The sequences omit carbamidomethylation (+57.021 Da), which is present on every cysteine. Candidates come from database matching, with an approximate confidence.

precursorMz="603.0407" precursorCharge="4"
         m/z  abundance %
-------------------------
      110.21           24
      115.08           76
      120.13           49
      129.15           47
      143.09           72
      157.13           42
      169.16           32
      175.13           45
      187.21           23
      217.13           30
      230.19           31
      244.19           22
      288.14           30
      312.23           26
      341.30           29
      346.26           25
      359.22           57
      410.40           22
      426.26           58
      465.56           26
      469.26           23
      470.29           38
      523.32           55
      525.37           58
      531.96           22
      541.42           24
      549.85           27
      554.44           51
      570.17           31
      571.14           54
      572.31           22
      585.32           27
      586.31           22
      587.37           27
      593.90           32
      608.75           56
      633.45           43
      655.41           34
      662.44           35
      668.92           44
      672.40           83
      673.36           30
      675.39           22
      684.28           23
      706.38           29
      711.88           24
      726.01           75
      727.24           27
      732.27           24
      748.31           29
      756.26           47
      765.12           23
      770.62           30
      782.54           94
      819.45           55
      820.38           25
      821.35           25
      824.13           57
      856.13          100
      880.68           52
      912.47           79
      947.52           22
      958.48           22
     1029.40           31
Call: VGSDNLLM(+15.99)INAHVAHDCTVGNR
Conf.: 0.99
Mods: oxidation on M8
Calculated mass: 2408.1325 Da
Matched intensity: 36%
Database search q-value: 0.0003
Residues whose order the peaks leave open: V1-G2, N5-L6, H12-V13, C17-V19, G20-N21
Fragment ions:
856.13 → y15++
782.54 → y14++
912.47 → y16++
726.01 → y13++
359.22 → b4+
608.75 → y16+++
571.14 → y15+++
129.15 → a2+
175.13 → y1+
668.92 → y12++
633.45 → y11++
157.13 → b2+
1029.40 → y9+
706.38 → y6+
821.35 → y7+
346.26 → y3+
110.21 → imm H
958.48 → y8+
244.19 → b3+

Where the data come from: The sample under study is from Salmonella phage SPN3US. Sample details: material: cells; medium: M9CA medium with glucose. Digestion was done with trypsin. What were the spectra measured on? Orbitrap Fusion Lumos. MS2 resolution: low (0.5 m/z tolerance).